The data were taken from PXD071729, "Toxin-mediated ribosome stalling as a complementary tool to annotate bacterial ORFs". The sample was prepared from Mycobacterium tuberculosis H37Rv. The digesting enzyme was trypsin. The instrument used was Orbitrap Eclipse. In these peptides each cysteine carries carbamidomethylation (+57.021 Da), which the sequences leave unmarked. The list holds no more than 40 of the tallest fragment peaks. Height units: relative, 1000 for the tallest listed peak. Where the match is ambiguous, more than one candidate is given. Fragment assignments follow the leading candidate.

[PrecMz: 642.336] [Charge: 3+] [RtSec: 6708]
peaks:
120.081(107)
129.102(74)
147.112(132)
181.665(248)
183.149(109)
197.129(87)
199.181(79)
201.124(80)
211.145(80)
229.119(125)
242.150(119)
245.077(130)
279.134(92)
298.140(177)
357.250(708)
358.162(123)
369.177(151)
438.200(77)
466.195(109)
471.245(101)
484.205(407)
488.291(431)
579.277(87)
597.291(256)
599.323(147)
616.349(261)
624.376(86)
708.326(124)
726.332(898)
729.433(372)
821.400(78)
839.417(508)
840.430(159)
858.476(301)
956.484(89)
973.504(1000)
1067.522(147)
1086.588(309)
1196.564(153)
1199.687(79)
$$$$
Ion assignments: 129.102: y_1-H2O; 147.112: y_1; 183.149: int. PL-CO; 201.124: int. DL-CO; 211.145: int. PL; 229.119: int. DL; 242.150: int. LQ; 245.077: int. DE; 298.140: b_3; 357.250: y_3; 358.162: int. DLE; 369.177: b_4; 466.195: b_5-H2O; 471.245: int. DLEL; 484.205: b_5; 488.291: y_4; 579.277: b_6-H2O; 597.291: b_6; 599.323: y_5-NH3; 616.349: y_5; 708.326: b_7-H2O; 726.332: b_7; 729.433: y_6; 821.400: b_8-H2O; 839.417: b_8; 858.476: y_7; 956.484: y_8-NH3; 973.504: y_8; 1067.522: b_10; 1086.588: y_9; 1196.564: b_11
Proposed sequence: PAEADLELLDELQMPLK
Certainty: 0.99
Formula: C85H141N19O29S; Monoisotopic mass: 1923.9863 Da; Intensity explained: 88%; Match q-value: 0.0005; Measured neutral mass: 1923.986 Da